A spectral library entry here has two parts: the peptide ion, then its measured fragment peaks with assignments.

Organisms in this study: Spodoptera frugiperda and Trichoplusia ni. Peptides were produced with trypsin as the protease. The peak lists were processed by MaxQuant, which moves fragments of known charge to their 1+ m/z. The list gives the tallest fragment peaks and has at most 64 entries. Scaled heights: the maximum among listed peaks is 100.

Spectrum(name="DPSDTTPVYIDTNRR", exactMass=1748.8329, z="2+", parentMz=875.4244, peak_list=[(1634.812,100,"y(14)+"),(1653.853,39),(1335.701,30,"y(11)+"),(1133.606,17,"y(9)+"),(1616.798,16,"y(14)-H2O+"),(546.311,14,"y(4)+"),(175.119,14,"y(1)+"),(1116.580,12,"y(9)-NH3+"),(1590.783,8),(300.119,6,"b(3)+"),(120.081,6),(1174.551,6),(185.092,5,"a(2)+"),(1291.677,5),(577.272,4),(1537.757,4,"y(13)+"),(1188.577,4),(1572.776,3),(1732.817,3),(1234.651,3,"y(10)+"),(282.108,3,"b(3)-H2O+"),(588.301,3,"internal PVYID"),(920.460,3,"y(7)-NH3+"),(383.156,3),(959.493,3),(202.082,3),(529.284,3,"y(4)-NH3+"),(484.203,3),(349.151,3),(599.228,3,"b(6)-H2O+"),(644.312,3,"y(5)-NH3+"),(213.087,2,"b(2)+"),(777.353,2),(274.187,2),(1450.722,2,"y(12)+"),(1073.572,2),(937.486,2,"y(7)+"),(197.129,2,"internal PV"),(415.146,2,"b(4)+"),(1089.512,2,"b(10)+"),(466.192,2),(1598.785,2),(977.509,2),(169.134,2,"internal PV-CO"),(1433.707,2,"y(12)-NH3+"),(516.195,2,"b(5)+"),(757.394,2,"y(6)-NH3+"),(204.087,2),(517.271,2),(390.210,2),(1317.686,2,"y(11)-H2O+"),(174.087,2),(215.139,2),(498.181,2,"b(5)-H2O+"),(1115.596,2,"y(9)-H2O+"),(138.055,2),(502.216,2,"internal PSDTT"),(377.145,2),(706.312,2),(1156.525,1),(401.167,1,"internal PSDT"),(331.139,1),(147.113,1),(1478.718,1)])
Confidence: 99%

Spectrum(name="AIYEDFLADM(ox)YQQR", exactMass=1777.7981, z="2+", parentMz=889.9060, peak_list=[(136.076,100,"imm(Y)"),(863.399,50,"y(7)-CH4SO+"),(157.133,49,"a(2)+"),(408.140,40,"internal YED"),(677.336,34,"y(5)-CH4SO+"),(927.397,31,"y(7)+"),(185.128,30,"b(2)+"),(976.483,30,"y(8)-CH4SO+"),(293.113,29,"internal YE"),(792.362,26,"y(6)-CH4SO+"),(1123.551,21,"y(9)-CH4SO+"),(175.119,20,"y(1)+"),(265.118,20,"internal YE-CO"),(1238.577,19,"y(10)-CH4SO+"),(303.175,18,"y(2)+"),(120.081,17,"imm(F)"),(856.359,16,"y(6)+"),(741.333,14,"y(5)+"),(1040.480,13,"y(8)+"),(594.298,12,"y(4)+"),(341.218,12),(1367.621,11,"y(11)-CH4SO+"),(348.191,11,"b(3)+"),(431.236,10,"y(3)+"),(263.102,8,"internal DF"),(1187.549,8,"y(9)+"),(1302.576,8,"y(10)+"),(1530.682,8,"y(12)-CH4SO+"),(392.144,6,"internal EDF"),(376.186,6,"internal DFL"),(334.140,6),(447.225,6,"internal DFLA"),(261.159,5,"internal FL"),(277.153,5,"internal IY"),(332.196,5,"internal FLA"),(592.265,5,"b(5)+"),(235.107,5,"internal DF-CO"),(245.076,5,"internal ED"),(577.271,5,"y(4)-NH3+"),(357.187,5),(527.212,5),(286.150,5,"y(2)-NH3+"),(217.100,5),(414.209,5,"y(3)-NH3+"),(249.160,5,"internal IY-CO"),(739.328,4,"b(6)+"),(129.102,4),(233.165,4,"internal FL-CO"),(358.211,4),(181.097,4),(1431.618,4,"y(11)+"),(287.177,4),(404.165,3),(694.306,3),(374.134,3,"internal EDF-H2O"),(660.314,3),(169.133,3),(477.235,3,"b(4)+"),(555.208,3,"internal YEDF"),(626.243,3),(197.128,3),(558.256,3),(576.265,3),(487.219,3)])
Confidence: 99%

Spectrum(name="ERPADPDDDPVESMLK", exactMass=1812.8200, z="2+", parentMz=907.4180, peak_list=[(569.268,100,"b(5)+"),(1011.399,49,"b(9)+"),(1749.825,43),(739.434,26),(1181.568,24),(1336.565,23,"b(12)+"),(1814.825,21),(1108.453,18,"b(10)+"),(269.124,17,"b(2)-NH3+"),(286.151,16,"b(2)+"),(1207.520,16,"b(11)+"),(803.433,15,"y(7)+"),(147.113,14,"y(1)+"),(260.197,14,"y(2)+"),(1407.598,13),(551.257,13,"b(5)-H2O+"),(129.102,13,"y(1)-H2O+"),(896.374,12,"b(8)+"),(993.389,12,"b(9)-H2O+"),(1245.566,12,"y(11)+"),(414.271,12),(1731.818,11),(284.124,10,"internal PAD"),(478.269,10,"y(4)+"),(343.234,9),(781.346,7,"b(7)+"),(130.086,7,"y(1)-NH3+"),(326.171,7,"internal PVE"),(1179.522,7,"a(11)+"),(407.232,6),(543.314,6),(443.141,5,"internal DPDD"),(497.282,5),(440.224,5,"internal RPAD"),(169.133,5,"internal PV-CO"),(607.312,5,"y(5)+"),(197.128,4,"internal PV"),(1090.444,4,"b(10)-H2O+"),(1189.519,4,"b(11)-H2O+"),(397.208,4),(854.464,3),(1620.778,3),(1318.551,3,"b(12)-H2O+"),(1796.814,3),(878.364,3,"b(8)-H2O+"),(175.119,3),(918.463,3,"y(8)+"),(768.307,3),(441.182,3),(480.245,3),(1379.605,3),(472.253,2),(454.242,2,"b(4)+"),(219.079,2,"internal SM"),(242.186,2,"y(2)-H2O+"),(1490.623,2),(889.408,2),(116.071,2),(348.123,2,"internal ESM"),(839.331,2),(922.380,2),(898.402,2),(1084.542,2),(233.131,2)])
Confidence: 99%